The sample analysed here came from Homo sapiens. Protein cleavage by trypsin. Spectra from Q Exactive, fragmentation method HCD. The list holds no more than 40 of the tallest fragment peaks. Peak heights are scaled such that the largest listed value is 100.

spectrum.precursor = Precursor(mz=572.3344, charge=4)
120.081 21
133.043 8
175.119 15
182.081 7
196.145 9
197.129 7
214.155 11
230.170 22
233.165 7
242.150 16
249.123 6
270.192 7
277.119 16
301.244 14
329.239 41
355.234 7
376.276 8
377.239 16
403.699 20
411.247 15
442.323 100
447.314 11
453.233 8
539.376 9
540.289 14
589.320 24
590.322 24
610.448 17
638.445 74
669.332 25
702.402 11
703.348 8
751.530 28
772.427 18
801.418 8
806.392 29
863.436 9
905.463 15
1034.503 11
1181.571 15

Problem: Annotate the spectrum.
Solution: imm. F = 120.081; y1 = 175.119; int(PV) = 197.129; int(LQ-28) = 214.155; intact tag = 230.170; int(LQ) = 242.150; int(FE-28) = 249.123; int(FE) = 277.119; a1 = 301.244; b1 = 329.239; int(LLQ) = 355.234; y6^2 = 403.699; y3 = 411.247; b2 = 442.323; y7^2 = 453.233; b3 = 539.376; y4 = 540.289; a4 = 610.448; b4 = 638.445; y5 = 669.332; y11-17^2 = 703.348; b5 = 751.530; y6 = 806.392; y7 = 905.463; y8 = 1034.503; y9 = 1181.571

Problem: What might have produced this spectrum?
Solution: [TMT6plex]-VIPVLLQLFEVHEEHVR
Probability correct: 99%

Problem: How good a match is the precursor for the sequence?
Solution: Calculated m/z: 572.3347; error: -0.6 ppm.